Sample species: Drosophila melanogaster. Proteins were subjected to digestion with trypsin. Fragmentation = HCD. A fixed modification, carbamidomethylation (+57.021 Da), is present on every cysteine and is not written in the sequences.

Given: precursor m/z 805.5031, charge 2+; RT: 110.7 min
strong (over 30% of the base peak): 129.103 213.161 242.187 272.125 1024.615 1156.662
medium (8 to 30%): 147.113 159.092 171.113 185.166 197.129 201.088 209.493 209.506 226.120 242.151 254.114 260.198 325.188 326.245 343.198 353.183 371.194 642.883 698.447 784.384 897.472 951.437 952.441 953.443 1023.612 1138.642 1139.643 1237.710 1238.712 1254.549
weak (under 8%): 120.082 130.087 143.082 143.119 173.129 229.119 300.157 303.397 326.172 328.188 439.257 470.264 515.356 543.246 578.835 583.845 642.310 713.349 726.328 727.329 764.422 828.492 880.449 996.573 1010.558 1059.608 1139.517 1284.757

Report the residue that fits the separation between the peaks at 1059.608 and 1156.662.
Between the peaks lies a gap of 97.054, matching proline (P), for which the residue mass is 97.053.

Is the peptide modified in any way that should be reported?
No, none to report.

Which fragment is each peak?
- y1 +K, 147.11
- y2 +L, 260.20
- y5 +AAI, 515.36
- y11, 1059.61
- y12 +P, 1156.66
- y12 2+, 578.84
- y13 +K, 1284.76
- y13 2+, 642.88
- b2 +LV, 213.16
- b3 +L, 326.25
- b10, 996.57
- b12 2+ +VA, 583.85
- b13 +A, 1237.71
- y1-H2O, 129.10
- y1-NH3, 130.09
- y2-H2O, 242.19
- y12-H2O, 1138.64
- y12-NH3, 1139.64
- a2, 185.17
- internal-VAA, 242.15
- internal-AEV, 300.16
- internal-AEVA, 371.19
- internal-PGSTAE, 543.25

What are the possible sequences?
LVLKPGSTAEVAAILK
Probability: 0.99

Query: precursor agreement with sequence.
Since the calculated m/z is 805.4980, the error works out to +6.3 ppm.

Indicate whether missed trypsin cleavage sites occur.
No missed cleavages.

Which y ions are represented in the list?
y1, y2, y5, y11, y12 and y13.

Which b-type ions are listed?
b2, b3, b10, b12 and b13.